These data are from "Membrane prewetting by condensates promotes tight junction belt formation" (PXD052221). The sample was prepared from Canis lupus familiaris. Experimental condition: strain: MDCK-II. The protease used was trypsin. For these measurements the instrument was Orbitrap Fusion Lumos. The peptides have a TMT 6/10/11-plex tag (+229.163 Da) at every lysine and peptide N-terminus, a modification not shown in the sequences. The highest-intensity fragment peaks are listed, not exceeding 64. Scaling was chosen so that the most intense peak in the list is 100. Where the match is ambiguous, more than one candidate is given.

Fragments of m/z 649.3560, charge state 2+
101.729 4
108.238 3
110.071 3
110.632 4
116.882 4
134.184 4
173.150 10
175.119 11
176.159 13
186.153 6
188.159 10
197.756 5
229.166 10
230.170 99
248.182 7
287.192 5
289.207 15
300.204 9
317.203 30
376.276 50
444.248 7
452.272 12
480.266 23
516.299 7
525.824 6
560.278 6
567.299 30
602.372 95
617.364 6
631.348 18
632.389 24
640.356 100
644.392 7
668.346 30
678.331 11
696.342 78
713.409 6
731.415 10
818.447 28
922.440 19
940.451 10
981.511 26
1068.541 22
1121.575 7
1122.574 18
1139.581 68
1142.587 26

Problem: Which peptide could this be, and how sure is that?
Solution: SYSEPEK - 99%

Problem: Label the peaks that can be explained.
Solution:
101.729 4 ?
108.238 3 ?
110.071 3 ?
110.632 4 ?
116.882 4 ?
134.184 4 ?
173.150 10 ?
175.119 11 ?
176.159 13 ?
186.153 6 ?
188.159 10 ?
197.756 5 ?
229.166 10 ?
230.170 99 tag ion
248.182 7 ?
287.192 5 ?
289.207 15 a1
300.204 9 ?
317.203 30 b1
376.276 50 y1
444.248 7 ?
452.272 12 a2
480.266 23 b2
516.299 7 ?
525.824 6 ?
560.278 6 ?
567.299 30 b3
602.372 95 y3
617.364 6 ?
631.348 18 ?
632.389 24 ?
640.356 100 precursor-H2O++
644.392 7 ?
668.346 30 a4
678.331 11 b4-H2O
696.342 78 b4
713.409 6 y4-H2O
731.415 10 y4
818.447 28 y5
922.440 19 b6
940.451 10 ?
981.511 26 y6
1068.541 22 ?
1121.575 7 ?
1122.574 18 ?
1139.581 68 ?
1142.587 26 ?